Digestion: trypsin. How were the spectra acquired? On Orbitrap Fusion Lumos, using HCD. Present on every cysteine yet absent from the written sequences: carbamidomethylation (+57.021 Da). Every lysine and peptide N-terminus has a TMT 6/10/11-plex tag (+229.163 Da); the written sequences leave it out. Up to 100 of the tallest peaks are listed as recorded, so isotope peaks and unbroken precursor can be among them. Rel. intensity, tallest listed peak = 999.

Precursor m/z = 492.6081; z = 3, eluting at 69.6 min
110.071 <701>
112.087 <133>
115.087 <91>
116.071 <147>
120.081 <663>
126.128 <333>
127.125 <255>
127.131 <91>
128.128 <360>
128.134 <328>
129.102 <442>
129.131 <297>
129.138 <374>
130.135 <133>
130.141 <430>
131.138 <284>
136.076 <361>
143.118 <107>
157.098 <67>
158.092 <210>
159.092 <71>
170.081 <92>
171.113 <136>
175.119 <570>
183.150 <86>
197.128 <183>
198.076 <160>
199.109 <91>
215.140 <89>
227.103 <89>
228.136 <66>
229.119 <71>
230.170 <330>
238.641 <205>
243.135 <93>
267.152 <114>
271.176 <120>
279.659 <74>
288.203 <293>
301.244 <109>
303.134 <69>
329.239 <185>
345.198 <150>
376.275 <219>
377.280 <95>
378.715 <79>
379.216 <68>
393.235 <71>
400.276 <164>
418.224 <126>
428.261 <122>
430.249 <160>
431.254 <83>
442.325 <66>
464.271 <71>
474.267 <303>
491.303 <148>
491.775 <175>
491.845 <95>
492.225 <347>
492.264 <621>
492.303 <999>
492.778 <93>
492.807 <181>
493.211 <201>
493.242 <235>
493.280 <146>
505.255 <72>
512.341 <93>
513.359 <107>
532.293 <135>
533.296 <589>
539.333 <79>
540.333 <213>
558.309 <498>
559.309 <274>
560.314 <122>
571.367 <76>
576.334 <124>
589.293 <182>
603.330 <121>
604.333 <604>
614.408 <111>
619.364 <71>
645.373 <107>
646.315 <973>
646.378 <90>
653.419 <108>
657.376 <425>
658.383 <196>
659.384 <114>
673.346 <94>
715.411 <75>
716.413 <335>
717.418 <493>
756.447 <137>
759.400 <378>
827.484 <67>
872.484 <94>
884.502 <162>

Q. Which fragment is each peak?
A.
175.119 → y1
288.203 → y2
474.267 → y4
589.293 → y5
646.315 → y6
759.400 → y7
872.484 → y8
329.239 → b1
533.296 → b3
604.333 → b4
717.418 → b5
158.092 → y1-17
271.176 → y2-17
540.333 → b4-64
653.419 → b5-64
301.244 → a1
576.334 → a4
112.087 → immonium R-17
230.170 → intact tag
126.128 → tag reporter
127.125 → tag reporter
127.131 → tag reporter
128.128 → tag reporter
128.134 → tag reporter
129.131 → tag reporter
129.138 → tag reporter
130.135 → tag reporter
130.141 → tag reporter
131.138 → tag reporter

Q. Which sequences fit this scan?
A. VM(ox)GALLGDGEIR
Conf.: almost certain, 99%

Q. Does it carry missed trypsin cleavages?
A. None.

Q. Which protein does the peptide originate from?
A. D-3-phosphoglycerate dehydrogenase (Synpcc7942_1501, Q31N38), residues 446 to 457.

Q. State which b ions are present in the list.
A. b1, b3, b4 and b5.

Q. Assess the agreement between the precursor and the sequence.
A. Error +0.6 ppm vs. calculated m/z 492.6078.